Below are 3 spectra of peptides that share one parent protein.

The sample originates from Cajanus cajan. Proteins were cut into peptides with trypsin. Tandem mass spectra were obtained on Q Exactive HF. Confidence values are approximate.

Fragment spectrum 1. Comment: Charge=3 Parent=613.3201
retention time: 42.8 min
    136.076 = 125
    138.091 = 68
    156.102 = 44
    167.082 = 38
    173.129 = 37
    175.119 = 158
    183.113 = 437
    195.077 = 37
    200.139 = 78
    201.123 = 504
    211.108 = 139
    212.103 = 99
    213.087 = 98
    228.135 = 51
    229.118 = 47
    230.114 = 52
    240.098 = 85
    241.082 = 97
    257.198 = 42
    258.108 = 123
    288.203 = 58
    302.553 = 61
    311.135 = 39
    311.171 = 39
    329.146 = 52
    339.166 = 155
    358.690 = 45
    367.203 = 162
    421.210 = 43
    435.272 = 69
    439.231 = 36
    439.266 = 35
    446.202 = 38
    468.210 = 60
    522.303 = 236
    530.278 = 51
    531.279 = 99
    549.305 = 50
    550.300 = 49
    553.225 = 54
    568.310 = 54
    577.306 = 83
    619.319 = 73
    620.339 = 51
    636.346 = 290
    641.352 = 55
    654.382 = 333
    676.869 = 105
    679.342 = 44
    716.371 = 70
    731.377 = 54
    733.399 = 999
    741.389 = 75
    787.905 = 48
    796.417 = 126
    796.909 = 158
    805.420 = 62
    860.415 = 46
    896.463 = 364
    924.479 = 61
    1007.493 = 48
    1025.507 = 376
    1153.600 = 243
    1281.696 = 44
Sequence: EVQEAKKEYPNSFIR (very strong, 99%)
Peak labels: [(175.12, "y1"), (288.20, "y2"), (435.27, "y3"), (522.30, "y4"), (636.35, "y5"), (733.40, "y6"), (367.20, "y6++"), (896.46, "y7"), (1025.51, "y8"), (1153.60, "y9"), (577.31, "y9++"), (1281.70, "y10"), (641.35, "y10++"), (676.87, "y11++"), (741.39, "y12++"), (805.42, "y13++"), (229.12, "b2"), (619.32, "y5-NH3"), (716.37, "y6-NH3"), (358.69, "y6-NH3++"), (1007.49, "y8-H2O"), (796.91, "y13-NH3++"), (211.11, "b2-H2O"), (339.17, "b3-H2O"), (468.21, "b4-H2O"), (796.42, "b7-NH3"), (924.48, "b8-H2O"), (201.12, "a2"), (200.14, "int AK"), (212.10, "int PN"), (228.14, "int VQ"), (230.11, "int QE-CO"), (240.10, "int QE-H2O"), (257.20, "int KK"), (258.11, "int QE"), (311.14, "int QEA-H2O"), (329.15, "int QEA"), (421.21, "int KEY"), (446.20, "int PNSF"), (549.31, "int KKEY"), (136.08, "imm. Y")]

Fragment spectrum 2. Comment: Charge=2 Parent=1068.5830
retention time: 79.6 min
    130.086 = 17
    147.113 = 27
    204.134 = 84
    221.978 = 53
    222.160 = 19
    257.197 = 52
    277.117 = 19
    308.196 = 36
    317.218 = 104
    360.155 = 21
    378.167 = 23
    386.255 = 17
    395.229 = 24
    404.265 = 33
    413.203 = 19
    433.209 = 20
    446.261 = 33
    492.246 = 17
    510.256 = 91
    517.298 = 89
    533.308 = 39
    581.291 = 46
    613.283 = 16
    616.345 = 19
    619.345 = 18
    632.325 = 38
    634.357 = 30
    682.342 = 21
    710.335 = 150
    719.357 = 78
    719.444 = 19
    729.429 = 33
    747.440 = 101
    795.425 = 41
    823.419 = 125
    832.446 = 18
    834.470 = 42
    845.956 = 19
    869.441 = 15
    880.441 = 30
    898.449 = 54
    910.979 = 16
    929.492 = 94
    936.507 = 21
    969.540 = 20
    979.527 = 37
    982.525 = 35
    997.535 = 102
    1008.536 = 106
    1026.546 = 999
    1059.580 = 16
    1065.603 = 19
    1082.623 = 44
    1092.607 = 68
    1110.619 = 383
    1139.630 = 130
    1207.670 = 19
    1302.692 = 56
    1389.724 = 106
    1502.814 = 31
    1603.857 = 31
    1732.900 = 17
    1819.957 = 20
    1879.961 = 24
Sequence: KKFETLSYLPPLSDAELGK (very strong, 99%)
Peak labels: [(147.11, "y1"), (204.13, "y2"), (317.22, "y3"), (446.26, "y4"), (517.30, "y5"), (632.33, "y6"), (719.36, "y7"), (832.45, "y8"), (929.49, "y9"), (1026.55, "y10"), (1139.63, "y11"), (1302.69, "y12"), (1389.72, "y13"), (1502.81, "y14"), (1603.86, "y15"), (1732.90, "y16"), (1879.96, "y17"), (257.20, "b2"), (404.27, "b3"), (533.31, "b4"), (634.36, "b5"), (747.44, "b6"), (834.47, "b7"), (997.54, "b8"), (1110.62, "b9"), (1207.67, "b10"), (845.96, "b15++"), (1819.96, "b16"), (130.09, "y1-NH3"), (1008.54, "y10-H2O"), (386.26, "b3-H2O"), (616.35, "b5-H2O"), (729.43, "b6-H2O"), (979.53, "b8-H2O"), (1092.61, "b9-H2O"), (719.44, "a6"), (969.54, "a8"), (1082.62, "a9"), (1059.58, "parent-H2O++"), (277.12, "int FE"), (308.20, "int LPP"), (360.16, "int FET-H2O"), (378.17, "int FET"), (395.23, "int PPLS"), (413.20, "int PLSD"), (510.26, "int PPLSD"), (581.29, "int PPLSDA"), (613.28, "int PLSDAE")]

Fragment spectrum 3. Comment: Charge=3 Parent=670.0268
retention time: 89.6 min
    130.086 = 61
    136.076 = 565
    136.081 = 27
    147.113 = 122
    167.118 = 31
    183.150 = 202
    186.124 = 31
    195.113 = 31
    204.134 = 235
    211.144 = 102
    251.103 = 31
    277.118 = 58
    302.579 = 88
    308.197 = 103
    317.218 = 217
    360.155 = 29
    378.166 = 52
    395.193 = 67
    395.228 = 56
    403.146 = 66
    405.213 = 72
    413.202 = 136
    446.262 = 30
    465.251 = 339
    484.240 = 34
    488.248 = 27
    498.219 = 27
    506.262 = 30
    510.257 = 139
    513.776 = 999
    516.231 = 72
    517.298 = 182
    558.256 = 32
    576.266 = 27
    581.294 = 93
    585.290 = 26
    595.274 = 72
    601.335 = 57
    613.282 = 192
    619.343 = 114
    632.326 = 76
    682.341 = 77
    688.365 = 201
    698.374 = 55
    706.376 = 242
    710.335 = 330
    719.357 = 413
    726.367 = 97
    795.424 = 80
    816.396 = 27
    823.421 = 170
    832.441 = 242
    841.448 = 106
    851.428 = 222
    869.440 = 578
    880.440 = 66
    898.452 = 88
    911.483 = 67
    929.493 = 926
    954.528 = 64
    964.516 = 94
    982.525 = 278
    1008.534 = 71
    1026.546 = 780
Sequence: KFETLSYLPPLSDAELGK (very strong, 99%)
Peak labels: [(147.11, "y1"), (204.13, "y2"), (317.22, "y3"), (446.26, "y4"), (517.30, "y5"), (632.33, "y6"), (719.36, "y7"), (832.44, "y8"), (929.49, "y9"), (465.25, "y9++"), (1026.55, "y10"), (513.78, "y10++"), (405.21, "b3"), (506.26, "b4"), (619.34, "b5"), (706.38, "b6"), (869.44, "b7"), (982.53, "b8"), (130.09, "y1-NH3"), (186.12, "y2-H2O"), (911.48, "y9-H2O"), (1008.53, "y10-H2O"), (488.25, "b4-H2O"), (601.34, "b5-H2O"), (688.37, "b6-H2O"), (851.43, "b7-H2O"), (964.52, "b8-H2O"), (841.45, "a7"), (954.53, "a8"), (167.12, "int PP-CO"), (183.15, "int LP-CO"), (195.11, "int PP"), (211.14, "int LP"), (251.10, "int SY"), (277.12, "int FE"), (308.20, "int LPP"), (360.16, "int FET-H2O"), (378.17, "int FET"), (395.23, "int PPLS"), (403.15, "int SDAE"), (413.20, "int PLSD"), (484.24, "int PLSDA"), (510.26, "int PPLSD"), (581.29, "int PPLSDA"), (613.28, "int PLSDAE"), (136.08, "imm. Y")]

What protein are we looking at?
Ribulose bisphosphate carboxylase small subunit, chloroplastic (RBCS, A0A151T097).

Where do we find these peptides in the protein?
KKFETLSYLPPLSDAELGK (65-83), KFETLSYLPPLSDAELGK (66-83), EVQEAKKEYPNSFIR (141-155).

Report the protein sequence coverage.
They cover 19% of the protein, 34 of its 178 residues.